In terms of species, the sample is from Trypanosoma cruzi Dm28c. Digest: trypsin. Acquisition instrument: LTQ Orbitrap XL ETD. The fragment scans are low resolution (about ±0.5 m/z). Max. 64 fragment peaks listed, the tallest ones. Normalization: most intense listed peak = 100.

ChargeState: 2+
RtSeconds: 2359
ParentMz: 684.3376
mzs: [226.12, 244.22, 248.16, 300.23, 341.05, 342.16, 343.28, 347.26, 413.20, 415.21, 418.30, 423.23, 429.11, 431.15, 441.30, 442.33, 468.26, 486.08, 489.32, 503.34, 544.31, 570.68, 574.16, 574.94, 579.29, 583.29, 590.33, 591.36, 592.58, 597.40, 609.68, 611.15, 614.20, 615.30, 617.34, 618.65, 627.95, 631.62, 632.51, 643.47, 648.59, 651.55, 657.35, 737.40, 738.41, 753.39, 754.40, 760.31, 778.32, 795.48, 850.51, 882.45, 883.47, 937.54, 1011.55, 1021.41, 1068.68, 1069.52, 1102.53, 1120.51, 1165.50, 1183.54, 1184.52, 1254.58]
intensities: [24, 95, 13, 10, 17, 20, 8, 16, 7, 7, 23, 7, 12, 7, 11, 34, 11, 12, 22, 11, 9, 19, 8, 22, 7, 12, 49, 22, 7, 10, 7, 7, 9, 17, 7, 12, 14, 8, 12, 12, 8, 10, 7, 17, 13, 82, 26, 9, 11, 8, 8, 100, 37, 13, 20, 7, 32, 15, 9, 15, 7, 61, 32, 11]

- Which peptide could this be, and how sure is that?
  LADGEEYTAAVTK (prob. 0.99)

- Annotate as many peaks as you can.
  248.16 = y2, 300.23 = b3, 347.26 = y3, 418.30 = y4, 468.26 = b5-H2O, 489.32 = y5, 590.33 = y6, 591.36 = y6 isotope, 615.30 = b6, 627.95 = y12++, 753.39 = y7, 754.40 = y7 isotope, 760.31 = b7-H2O, 778.32 = b7, 882.45 = y8, 883.47 = y8 isotope, 1011.55 = y9, 1021.41 = b10, 1068.68 = y10, 1069.52 = y10 isotope, 1102.53 = b11-H2O, 1120.51 = b11, 1165.50 = y11-H2O, 1183.54 = y11, 1184.52 = y11 isotope, 1254.58 = y12